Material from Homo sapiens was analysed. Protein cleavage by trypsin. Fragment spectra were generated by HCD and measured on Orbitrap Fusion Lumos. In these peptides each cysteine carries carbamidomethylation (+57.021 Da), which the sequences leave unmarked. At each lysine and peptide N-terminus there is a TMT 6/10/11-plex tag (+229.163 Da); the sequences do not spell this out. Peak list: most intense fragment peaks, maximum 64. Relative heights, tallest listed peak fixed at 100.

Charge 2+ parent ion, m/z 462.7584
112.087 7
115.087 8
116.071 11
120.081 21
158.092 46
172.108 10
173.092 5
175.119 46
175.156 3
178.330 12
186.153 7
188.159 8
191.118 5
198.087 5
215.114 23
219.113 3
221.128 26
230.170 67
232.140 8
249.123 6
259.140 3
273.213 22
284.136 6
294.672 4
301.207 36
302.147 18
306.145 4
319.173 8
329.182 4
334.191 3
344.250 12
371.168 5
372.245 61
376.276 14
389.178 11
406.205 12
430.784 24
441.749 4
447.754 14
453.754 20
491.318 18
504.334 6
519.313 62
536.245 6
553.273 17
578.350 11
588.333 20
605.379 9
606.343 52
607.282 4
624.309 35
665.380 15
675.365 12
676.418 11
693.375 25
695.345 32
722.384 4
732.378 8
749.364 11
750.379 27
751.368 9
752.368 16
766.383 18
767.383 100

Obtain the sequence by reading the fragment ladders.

Neutral precursor mass: 923.502 Da, from m/z 462.7584 at charge 2+.

From a start of water plus a proton (19.018), the y ions read from the C-terminal end:
y1 175.119: +156.101 = R
y2 232.140: +57.021 = G
y3 319.173: +87.033 = S
y4 406.205: +87.032 = S
y5 553.273: +147.068 = F
y6 624.309: +71.036 = A
The last y ion falls 300.20 short of MH+, which corresponds to A with the terminal +229.16

Starting from a proton (1.007), the b series reads from the N-terminus:
b1 301.207: +300.200 = A with the terminal +229.16
b2 372.245: +71.038 = A
b3 519.313: +147.068 = F
b4 606.343: +87.030 = S
b5 693.375: +87.032 = S
From the end of the b ladder to the whole peptide (MH+, less water): 213.12 = a gap that fits G + R, or N + V (order open)

This spectrum was matched to AAFSSGR, which has a computed mass of 923.503 Da.

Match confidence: 99%
Fragment ions:
112.09 → imm. R-NH3
120.08 → imm. F
158.09 → y1-NH3
175.12 → y1
191.12 → AF-CO internal
215.11 → y2-NH3
219.11 → AF internal
230.17 → intact tag
232.14 → y2
273.21 → a1
301.21 → b1
302.15 → y3-NH3
306.15 → AFS internal
319.17 → y3
344.25 → a2
372.25 → b2
389.18 → y4-NH3
406.21 → y4
453.75 → p-H2O 2+
491.32 → a3
519.31 → b3
536.25 → y5-NH3
553.27 → y5
578.35 → a4
588.33 → b4-H2O
606.34 → b4
607.28 → y6-NH3
624.31 → y6
665.38 → a5
675.37 → b5-H2O
693.38 → b5